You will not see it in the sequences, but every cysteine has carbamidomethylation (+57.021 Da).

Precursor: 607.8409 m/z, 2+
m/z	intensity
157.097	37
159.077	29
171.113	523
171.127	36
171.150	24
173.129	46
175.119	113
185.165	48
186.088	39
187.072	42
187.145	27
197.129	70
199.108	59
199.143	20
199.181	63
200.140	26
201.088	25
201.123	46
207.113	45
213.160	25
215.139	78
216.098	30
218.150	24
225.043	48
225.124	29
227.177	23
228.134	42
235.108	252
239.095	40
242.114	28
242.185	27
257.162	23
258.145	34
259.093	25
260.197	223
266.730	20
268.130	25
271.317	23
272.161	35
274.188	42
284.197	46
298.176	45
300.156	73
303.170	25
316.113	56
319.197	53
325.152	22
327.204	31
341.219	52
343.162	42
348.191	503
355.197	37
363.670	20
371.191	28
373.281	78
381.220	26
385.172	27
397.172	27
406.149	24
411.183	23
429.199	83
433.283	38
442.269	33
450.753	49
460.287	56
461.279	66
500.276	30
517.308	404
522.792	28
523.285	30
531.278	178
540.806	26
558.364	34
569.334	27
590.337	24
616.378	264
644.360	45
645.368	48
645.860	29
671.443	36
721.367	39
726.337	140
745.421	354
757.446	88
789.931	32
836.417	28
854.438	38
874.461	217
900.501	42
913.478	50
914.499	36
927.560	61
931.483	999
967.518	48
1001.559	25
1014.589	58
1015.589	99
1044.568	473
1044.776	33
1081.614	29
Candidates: {"AVLGEEVGSVVR": 0.99}
Mods: none | Formula: C52H91N15O18 | Intensity explained: 51% | Backbone bonds with an ion: 9 of 11 | Protein: Uridylate kinase (pyrH, O66929) | Order not shown by the fragments: A1-V2, S9-V10
Labelled peaks: [(931.48, "y_9+"), (171.11, "b_2+"), (1044.57, "y_10+"), (517.31, "y_5+"), (745.42, "y_7+"), (616.38, "y_6+"), (874.46, "y_8+"), (175.12, "y_1+"), (429.20, "int. LGEE"), (300.16, "int. LGE"), (460.29, "y_4+"), (316.11, "int. GEE"), (341.22, "b_4+"), (913.48, "y_9-H2O+"), (185.17, "int. VL-CO"), (284.20, "b_3+"), (187.07, "int. GE"), (274.19, "y_2+"), (157.10, "int. VG"), (159.08, "int. GE-CO"), (522.79, "y_10++"), (213.16, "int. VL"), (259.09, "int. EE"), (171.15, "int. VV-CO"), (257.16, "y_2-NH3+"), (199.14, "int. VV")]

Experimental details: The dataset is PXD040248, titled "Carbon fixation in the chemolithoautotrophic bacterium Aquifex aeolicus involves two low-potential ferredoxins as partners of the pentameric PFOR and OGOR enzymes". Sample source (organism): Aquifex aeolicus. The sample: strain: VF5; material: cells; medium: SME mineral medium with thiosulfate under H2/CO2; time: late exponential phase; extract: total protein extract (5% SDS), S-Trap digestion. The protein sample was treated with trypsin for digestion. The instrument in this experiment was Q Exactive; ions were fragmented by HCD.